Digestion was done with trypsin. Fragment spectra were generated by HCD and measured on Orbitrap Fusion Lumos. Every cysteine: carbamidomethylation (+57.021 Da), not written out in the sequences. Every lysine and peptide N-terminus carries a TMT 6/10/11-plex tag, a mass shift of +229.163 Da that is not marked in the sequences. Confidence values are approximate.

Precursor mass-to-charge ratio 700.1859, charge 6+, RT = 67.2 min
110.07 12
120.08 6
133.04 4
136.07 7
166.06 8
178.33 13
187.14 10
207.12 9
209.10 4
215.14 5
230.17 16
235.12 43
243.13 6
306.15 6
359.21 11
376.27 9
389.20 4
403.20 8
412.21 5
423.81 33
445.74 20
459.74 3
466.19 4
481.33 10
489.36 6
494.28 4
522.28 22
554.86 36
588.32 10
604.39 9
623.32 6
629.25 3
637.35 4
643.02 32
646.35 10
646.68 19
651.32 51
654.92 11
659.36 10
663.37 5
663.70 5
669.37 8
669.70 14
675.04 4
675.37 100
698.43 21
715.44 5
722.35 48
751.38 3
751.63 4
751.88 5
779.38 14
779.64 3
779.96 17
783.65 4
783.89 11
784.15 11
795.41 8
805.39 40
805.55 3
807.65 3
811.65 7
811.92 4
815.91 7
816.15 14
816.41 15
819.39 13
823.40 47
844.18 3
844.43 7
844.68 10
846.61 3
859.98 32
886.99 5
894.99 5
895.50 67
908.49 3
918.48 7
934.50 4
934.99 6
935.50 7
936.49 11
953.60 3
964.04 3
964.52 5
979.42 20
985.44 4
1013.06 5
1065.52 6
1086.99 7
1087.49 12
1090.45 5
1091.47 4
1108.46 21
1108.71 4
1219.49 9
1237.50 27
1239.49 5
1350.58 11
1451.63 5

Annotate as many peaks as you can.
376.27 y_1; 489.36 y_2; 846.61 y_3; 423.81 y_3^2; 481.33 y_4^2; 1108.71 y_5; 554.86 y_5^2; 604.39 y_6^2; 654.92 y_7^2; 698.43 y_8^2; 779.96 y_9^2; 859.98 y_10^2; 895.50 y_11^2; 643.02 y_12^3; 675.37 y_13^3; 359.21 b_1; 522.28 b_2; 651.32 b_3; 722.35 b_4; 823.40 b_5; 936.49 b_6; 1065.52 b_7; 1086.99 b_14^2; 886.99 y_11-NH3^2; 805.39 b_5-H2O; 918.48 b_6-H2O; 494.28 a_2; 623.32 a_3; 908.49 a_6; 187.14 internal TL-CO; 207.12 internal PH-CO; 209.10 internal HA; 215.14 internal TL; 235.12 internal PH; 243.13 internal LE; 306.15 internal PHA; 466.19 internal PHAC; 588.32 internal KDD; 629.25 internal PHACY; 659.36 internal AKDD; 110.07 imm H; 120.08 imm F; 133.04 imm C(cam); 136.07 imm Y; 230.17 whole tag; 1087.49 b_14^2 isotope

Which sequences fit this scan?
EYEATLEECCAKDDPHACYSTVFDKLK 99%

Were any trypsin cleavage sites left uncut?
Missed cleavage count: 2; located after K12 and K25.

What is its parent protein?
Albumin (ALB, P02769, Bos taurus), residues 375 to 401.

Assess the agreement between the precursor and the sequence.
Using the theoretical m/z of 700.1860, one obtains an error of -0.1 ppm.

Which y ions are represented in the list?
y1, y2, y3, y4, y5, y6, y7, y8, y9, y10, y11, y12 and y13.